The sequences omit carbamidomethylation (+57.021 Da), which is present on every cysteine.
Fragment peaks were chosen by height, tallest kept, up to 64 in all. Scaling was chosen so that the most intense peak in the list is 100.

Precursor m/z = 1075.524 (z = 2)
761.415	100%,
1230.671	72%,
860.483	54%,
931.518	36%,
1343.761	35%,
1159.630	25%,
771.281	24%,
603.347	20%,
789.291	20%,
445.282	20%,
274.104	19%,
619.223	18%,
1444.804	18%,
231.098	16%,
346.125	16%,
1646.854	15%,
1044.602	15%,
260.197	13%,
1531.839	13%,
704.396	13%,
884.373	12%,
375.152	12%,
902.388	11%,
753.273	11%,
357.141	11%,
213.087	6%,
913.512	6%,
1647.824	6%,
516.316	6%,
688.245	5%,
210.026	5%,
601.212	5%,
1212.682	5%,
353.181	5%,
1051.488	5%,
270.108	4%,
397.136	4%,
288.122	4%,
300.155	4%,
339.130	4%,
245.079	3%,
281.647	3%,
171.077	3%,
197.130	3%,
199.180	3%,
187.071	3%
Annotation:
mz,ion
260.197,y2 +IK
445.282,y4 +GQ
516.316,y5 +A
603.347,y6 +S
704.396,y7 +T
761.415,y8 +G
860.483,y9 +V
931.518,y10 +A
1044.602,y11 +L
1159.630,y12 +D
1230.671,y13 +A
1343.761,y14 +I
1444.804,y15 +T
1531.839,y16 +S
1646.854,y17 +D
274.104,b3 +SGE
375.152,b4 +T
619.223,b6 +ED
913.512,y10-H2O
357.141,b4-H2O
601.212,b6-H2O
688.245,b7-H2O
789.291,b8-H2O
902.388,b9-H2O
187.071,internal-GE
213.087,internal-ET-H2O
231.098,internal-ET
245.079,internal-ED
270.108,internal-GET-H2O
288.122,internal-GET
300.155,internal-IAD
346.125,internal-TED
Proposed peptide: SGETEDSTIADLAVGTSAGQIK, probability 99%
Mods: none
Calculated monoisotopic mass: 2149.0386 Da
Bonds covered: 17 of 21
Precursor neutral mass: 2149.033 Da

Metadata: The protein sample was treated with trypsin for digestion. Instrument: Q Exactive HF (fragmentation by HCD).